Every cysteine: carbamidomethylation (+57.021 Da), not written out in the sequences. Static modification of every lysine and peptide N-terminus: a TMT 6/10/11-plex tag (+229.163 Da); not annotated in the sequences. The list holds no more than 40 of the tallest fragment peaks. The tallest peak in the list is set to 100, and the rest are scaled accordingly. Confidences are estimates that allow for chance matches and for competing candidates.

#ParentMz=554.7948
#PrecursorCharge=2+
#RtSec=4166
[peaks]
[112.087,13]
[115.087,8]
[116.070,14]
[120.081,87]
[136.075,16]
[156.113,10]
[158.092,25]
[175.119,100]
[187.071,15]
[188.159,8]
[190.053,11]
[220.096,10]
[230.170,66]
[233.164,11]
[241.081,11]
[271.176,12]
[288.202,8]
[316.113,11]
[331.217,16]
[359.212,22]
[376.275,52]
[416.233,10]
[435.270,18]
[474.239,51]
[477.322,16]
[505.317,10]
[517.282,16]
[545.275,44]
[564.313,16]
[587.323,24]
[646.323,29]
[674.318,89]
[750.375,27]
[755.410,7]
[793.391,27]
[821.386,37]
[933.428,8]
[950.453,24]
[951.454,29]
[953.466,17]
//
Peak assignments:
112.087 imm. R-NH3
120.081 imm. F
158.092 y1-NH3
175.119 y1
187.071 int. GE
230.170 intact tag
271.176 y2-NH3
288.202 y2
316.113 int. GEE
331.217 a1
359.212 b1
416.233 b2
435.270 y3
517.282 a3
545.275 b3
564.313 y4
646.323 a4
674.318 b4
750.375 y6
793.391 a5
821.386 b5
Match: EGEEFIR
Estimated probability: 99%
Modifications: only the fixed ones; Chemical formula: C46[13C]4H78N11[15N]O16; Mass error: -1.2 ppm; Intensity explained: 67%

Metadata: The sample was obtained from Homo sapiens. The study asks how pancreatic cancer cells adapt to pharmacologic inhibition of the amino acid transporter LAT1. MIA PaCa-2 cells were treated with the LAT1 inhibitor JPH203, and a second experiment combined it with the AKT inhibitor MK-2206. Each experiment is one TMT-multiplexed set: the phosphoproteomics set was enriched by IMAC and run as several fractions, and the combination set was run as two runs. The sample: strain: MIA PaCa-2; material: cells. The digesting enzyme was trypsin. For these measurements the instrument was Q Exactive.